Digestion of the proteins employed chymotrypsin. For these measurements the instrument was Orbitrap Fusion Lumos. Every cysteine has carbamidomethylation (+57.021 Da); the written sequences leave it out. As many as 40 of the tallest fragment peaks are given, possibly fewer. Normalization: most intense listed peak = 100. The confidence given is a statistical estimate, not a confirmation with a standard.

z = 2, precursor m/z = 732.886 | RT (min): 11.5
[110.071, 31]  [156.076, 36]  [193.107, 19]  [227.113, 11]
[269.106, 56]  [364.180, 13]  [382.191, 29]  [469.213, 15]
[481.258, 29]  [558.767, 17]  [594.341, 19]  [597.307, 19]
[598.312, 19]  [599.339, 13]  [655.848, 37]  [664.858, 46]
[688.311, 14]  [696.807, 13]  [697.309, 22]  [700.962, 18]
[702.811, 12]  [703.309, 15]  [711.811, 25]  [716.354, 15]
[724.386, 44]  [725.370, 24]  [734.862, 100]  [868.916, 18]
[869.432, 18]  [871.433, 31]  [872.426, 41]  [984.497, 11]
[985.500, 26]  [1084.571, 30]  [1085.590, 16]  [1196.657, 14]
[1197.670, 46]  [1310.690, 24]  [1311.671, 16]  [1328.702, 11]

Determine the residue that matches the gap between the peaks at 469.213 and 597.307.
The difference is 128.094, which corresponds to lysine (K), residue mass 128.095.

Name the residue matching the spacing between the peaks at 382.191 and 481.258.
Spacing 99.067 -> valine (V), residue mass 99.068.

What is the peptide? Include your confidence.
* HMIVIHHKGGQAH - 99%

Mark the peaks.
269.11 (b2), 655.85 (y12-NH3++), 156.08 (y1), 110.07 (immonium H), 871.43 (y8), 382.19 (b3), 481.26 (b4), 597.31 (y6), 594.34 (b5), 469.21 (y5), 1196.66 (y11), 364.18 (b3-H2O), 227.11 (y2), 984.50 (y9)